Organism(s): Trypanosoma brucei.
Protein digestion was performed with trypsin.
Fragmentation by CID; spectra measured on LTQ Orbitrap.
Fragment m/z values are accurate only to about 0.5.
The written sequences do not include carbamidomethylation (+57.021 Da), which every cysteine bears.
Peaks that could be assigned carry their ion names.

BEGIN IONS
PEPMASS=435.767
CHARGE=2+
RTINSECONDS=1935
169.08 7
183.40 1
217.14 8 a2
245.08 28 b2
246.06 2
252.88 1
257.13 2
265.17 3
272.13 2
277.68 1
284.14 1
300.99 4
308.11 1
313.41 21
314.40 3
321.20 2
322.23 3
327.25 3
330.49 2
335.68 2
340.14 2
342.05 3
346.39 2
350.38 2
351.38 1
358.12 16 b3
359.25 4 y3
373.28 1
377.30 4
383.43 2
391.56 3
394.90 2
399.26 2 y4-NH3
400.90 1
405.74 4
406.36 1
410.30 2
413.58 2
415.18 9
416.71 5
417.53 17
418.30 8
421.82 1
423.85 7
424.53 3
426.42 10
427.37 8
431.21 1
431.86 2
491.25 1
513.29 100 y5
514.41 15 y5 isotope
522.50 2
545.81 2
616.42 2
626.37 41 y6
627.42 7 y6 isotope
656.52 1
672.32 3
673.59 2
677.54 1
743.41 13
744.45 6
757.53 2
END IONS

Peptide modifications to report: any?
Negative.

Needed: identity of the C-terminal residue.
It is arginine (R).

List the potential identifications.
LMIPGLAR, 99%

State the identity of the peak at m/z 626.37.
The signal at m/z 626.37 is annotated y6: the last 6 residues (IPGLAR), charge 1+.

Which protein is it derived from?
Centromere/microtubule binding protein cbf5, putative (Tb10.100.0060, Q38CM1), residues 295 to 302.

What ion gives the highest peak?
You are looking at y5 at m/z 513.29, which corresponds to the last 5 residues (PGLAR), charge 1+.